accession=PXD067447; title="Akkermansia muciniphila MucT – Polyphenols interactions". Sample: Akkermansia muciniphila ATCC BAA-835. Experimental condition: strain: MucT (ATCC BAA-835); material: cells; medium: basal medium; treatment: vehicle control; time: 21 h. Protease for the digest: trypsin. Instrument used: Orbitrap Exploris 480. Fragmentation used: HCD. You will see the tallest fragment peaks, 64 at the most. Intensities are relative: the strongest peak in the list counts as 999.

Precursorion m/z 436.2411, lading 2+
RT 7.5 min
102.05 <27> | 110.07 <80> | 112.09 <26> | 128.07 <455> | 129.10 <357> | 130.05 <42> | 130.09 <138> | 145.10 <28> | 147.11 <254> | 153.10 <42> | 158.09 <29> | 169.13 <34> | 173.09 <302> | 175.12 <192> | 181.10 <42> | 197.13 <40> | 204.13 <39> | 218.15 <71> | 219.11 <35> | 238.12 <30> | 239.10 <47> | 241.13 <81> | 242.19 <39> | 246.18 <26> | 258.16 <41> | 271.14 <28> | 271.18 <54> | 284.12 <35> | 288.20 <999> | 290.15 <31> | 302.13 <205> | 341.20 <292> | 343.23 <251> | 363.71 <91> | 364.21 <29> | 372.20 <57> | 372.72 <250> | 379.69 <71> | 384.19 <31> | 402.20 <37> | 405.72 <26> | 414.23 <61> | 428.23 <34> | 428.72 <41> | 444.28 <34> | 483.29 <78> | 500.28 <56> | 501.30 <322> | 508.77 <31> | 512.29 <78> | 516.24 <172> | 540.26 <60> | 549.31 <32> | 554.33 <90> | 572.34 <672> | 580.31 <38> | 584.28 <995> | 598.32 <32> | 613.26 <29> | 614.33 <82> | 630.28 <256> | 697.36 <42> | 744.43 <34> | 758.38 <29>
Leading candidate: TRNPDIR
Estimated confidence: 95%
Other candidates: none
Formula: C35H62N14O12; Monoisotopic mass: 870.4672 Da; Precursor mass error: +0.6 ppm; Backbone bonds with an ion: 4 of 6; Protein match: Cysteine synthase (Amuc_2014, B2UP53); Protein positions: 194-200; Species: Akkermansia muciniphila; Residues the ladder does not order: T1-R2, P4-D5
Labelled peaks:
112.09	Imm-R-NH3
158.09	y1-NH3
175.12	y1
241.13	b2-NH3
258.16	b2
271.18	y2-NH3
288.20	y2
372.20	b3
500.28	y4
584.28	b5
614.33	y5
697.36	b6